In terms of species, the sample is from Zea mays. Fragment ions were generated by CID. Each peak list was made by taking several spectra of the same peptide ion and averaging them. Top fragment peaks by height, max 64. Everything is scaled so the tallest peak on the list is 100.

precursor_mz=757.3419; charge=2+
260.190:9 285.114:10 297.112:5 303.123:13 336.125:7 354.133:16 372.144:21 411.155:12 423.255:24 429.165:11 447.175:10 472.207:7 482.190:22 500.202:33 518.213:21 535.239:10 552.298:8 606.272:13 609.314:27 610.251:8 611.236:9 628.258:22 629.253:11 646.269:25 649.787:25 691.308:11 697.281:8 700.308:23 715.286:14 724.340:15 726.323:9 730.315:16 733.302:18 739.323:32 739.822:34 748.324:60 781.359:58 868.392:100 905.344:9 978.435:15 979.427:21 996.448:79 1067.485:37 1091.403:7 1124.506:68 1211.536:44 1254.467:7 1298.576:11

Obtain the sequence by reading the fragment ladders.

The precursor ion at m/z 757.3419 carries charge 2+, so its neutral mass is 1512.669 Da.

From the C-terminus, the y series, with water plus one proton (19.018) as its origin:
y2 260.190: +241.172 = a mass that would fit K + L/I
y3 423.255: +163.065 = Y
y4 552.298: +129.043 = E
y5 609.314: +57.016 = G
y6 724.340: +115.026 = D
y7 781.359: +57.019 = G
y8 868.392: +87.033 = S
y9 996.448: +128.056 = Q
y10 1067.485: +71.037 = A
y11 1124.506: +57.021 = G
y12 1211.536: +87.030 = S
y13 1298.576: +87.040 = S
Remainder from the last y ion to MH+: 215.10 = a mass that would fit N + T, or Q + S

b series read N-terminus first; origin at a proton (1.007):
b 303.123: +302.116 = unidentified residues
b 447.175: +144.052 = a mass that would fit G + S
b 518.213: +71.038 = A
b 646.269: +128.056 = Q
b 733.302: +87.033 = S
b 905.344: +172.042 = a mass that would fit D + G
b 1091.403: +186.059 = a mass that would fit A + D, or E + G
b 1254.467: +163.064 = Y
Last b ion to MH+ minus water: 241.20 = a mass that would fit K + L/I

Combined: <215.10>SSGAQSGDGEY<241.172>. These steps give only the mass of each gap.

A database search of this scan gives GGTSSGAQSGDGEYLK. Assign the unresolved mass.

The gap of 215.10 is GGT, calculated 215.091.
The gap of 241.172 is LK, calculated 241.179.
Whole peptide: calculated 1512.669 Da, measured 1512.669.

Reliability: 99%
Fragment ions:
260.190  y(2)
285.114  b(4)-H2O
303.123  b(4)
372.144  b(5)-H2O
423.255  y(3)
429.165  b(6)-H2O
447.175  b(6)
500.202  b(7)-H2O
518.213  b(7)
552.298  y(4)
606.272  y(12)²⁺
609.314  y(5)
628.258  b(8)-H2O
629.253  b(8)-H2O+i
646.269  b(8)
649.787  y(13)²⁺
691.308  y(14)-H2O²⁺
700.308  y(14)²⁺
715.286  b(9)-H2O
724.340  y(6)
733.302  b(9)
748.324  p-H2O²⁺
781.359  y(7)
868.392  y(8)
905.344  b(11)
978.435  y(9)-H2O
979.427  y(9)-NH3
996.448  y(9)
1067.485  y(10)
1091.403  b(13)
1124.506  y(11)
1211.536  y(12)
1254.467  b(14)
1298.576  y(13)